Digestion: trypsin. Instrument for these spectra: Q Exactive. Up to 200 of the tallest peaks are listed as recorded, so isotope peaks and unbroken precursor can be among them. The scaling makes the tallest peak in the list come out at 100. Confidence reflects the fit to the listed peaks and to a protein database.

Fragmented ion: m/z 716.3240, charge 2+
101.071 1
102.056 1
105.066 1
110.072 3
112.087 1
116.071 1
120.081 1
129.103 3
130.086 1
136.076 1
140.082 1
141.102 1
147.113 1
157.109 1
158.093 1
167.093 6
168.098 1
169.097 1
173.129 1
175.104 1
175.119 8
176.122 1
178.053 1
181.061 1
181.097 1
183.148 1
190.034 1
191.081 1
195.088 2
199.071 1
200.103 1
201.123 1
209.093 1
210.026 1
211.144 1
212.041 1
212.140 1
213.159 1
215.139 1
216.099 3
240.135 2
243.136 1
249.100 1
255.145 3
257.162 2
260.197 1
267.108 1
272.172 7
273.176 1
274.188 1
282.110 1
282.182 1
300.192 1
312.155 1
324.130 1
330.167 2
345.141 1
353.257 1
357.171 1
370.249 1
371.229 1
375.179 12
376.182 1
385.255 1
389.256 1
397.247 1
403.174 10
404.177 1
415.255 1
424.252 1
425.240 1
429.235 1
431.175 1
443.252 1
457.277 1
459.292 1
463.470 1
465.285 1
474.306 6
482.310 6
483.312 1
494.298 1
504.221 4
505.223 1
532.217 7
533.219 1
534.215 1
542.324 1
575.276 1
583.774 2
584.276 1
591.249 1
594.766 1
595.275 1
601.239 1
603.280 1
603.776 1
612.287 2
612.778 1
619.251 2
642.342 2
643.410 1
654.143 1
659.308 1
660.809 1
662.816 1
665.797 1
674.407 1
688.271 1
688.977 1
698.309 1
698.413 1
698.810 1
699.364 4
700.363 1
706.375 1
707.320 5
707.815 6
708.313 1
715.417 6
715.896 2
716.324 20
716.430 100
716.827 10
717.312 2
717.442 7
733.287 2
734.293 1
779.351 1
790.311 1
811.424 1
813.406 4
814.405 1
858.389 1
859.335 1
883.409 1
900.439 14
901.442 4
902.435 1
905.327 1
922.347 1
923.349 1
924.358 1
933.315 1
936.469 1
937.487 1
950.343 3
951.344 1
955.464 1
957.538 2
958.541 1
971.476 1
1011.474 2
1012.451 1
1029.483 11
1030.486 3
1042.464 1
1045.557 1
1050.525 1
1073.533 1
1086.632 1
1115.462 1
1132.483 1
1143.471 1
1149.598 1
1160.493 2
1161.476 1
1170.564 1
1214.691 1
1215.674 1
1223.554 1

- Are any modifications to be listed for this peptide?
  Yes. To report: cyclisation to pyroglutamate on the N-terminus and carbamidomethylation on C9.

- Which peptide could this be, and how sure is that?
  [Gln->pyro-Glu]-QPGHESNGC[Carbamidomethyl]PLPR (prob. 99%)

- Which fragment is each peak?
  175.119 y1 | 272.172 y2 | 385.255 y3 | 482.310 y4 | 642.342 y5 | 699.364 y6 | 813.406 y7 | 900.439 y8 | 1029.483 y9 | 583.774 y10 2+ | 1223.554 y11 | 612.287 y11 2+ | 660.809 y12 2+ | 209.093 b2 | 403.174 b4 | 532.217 b5 | 619.251 b6 | 733.287 b7 | 790.311 b8 | 950.343 b9 | 1160.493 b11 | 157.109 y1-H2O | 158.093 y1-NH3 | 255.145 y2-NH3 | 465.285 y4-NH3 | 883.409 y8-NH3 | 1011.474 y9-H2O | 1012.451 y9-NH3 | 603.280 y11-H2O 2+ | 603.776 y11-NH3 2+ | 191.081 b2-H2O | 601.239 b6-H2O | 933.315 b9-NH3 | 181.097 a2 | 375.179 a4 | 504.221 a5 | 922.347 a9 | 1132.483 a11 | 707.320 precursor-H2O 2+ | 707.815 precursor-NH3 2+ | 716.324 precursor 2+ | 167.093 internal-GH-CO | 183.148 internal-PL-CO | 195.088 internal-GH | 211.144 internal-PL | 249.100 internal-HE-H2O | 267.108 internal-HE | 324.130 internal-GHE | 101.071 imm Q | 102.056 imm E | 110.072 imm H | 112.087 imm R-NH3 | 168.098 internal-GH-CO 13C | 176.122 y1 13C | 273.176 y2 13C | 376.182 a4 13C | 404.177 b4 13C | 483.312 y4 13C | 505.223 a5 13C | 533.219 b5 13C | 584.276 y10 2+ 13C | 700.363 y6 13C | 708.313 precursor-NH3 2+ 13C | 716.827 precursor 2+ 13C | 734.293 b7 13C | 814.405 y7 13C | 901.442 y8 13C | 923.349 a9 13C | 924.358 a9 13C2 | 951.344 b9 13C | 1030.486 y9 13C

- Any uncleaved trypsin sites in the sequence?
  Count: 0.

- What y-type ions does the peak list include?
  y1, y2, y3, y4, y5, y6, y7, y8, y9, y10, y11 and y12.

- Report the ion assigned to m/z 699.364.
  The annotation at m/z 699.364 is y6, which stands for the last 6 residues (GCPLPR), charge 1+.

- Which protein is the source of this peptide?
  CCHC-type domain-containing protein (FUG_LOCUS477486, A0A4U9ET18, Gibberella zeae), residues 34 to 46.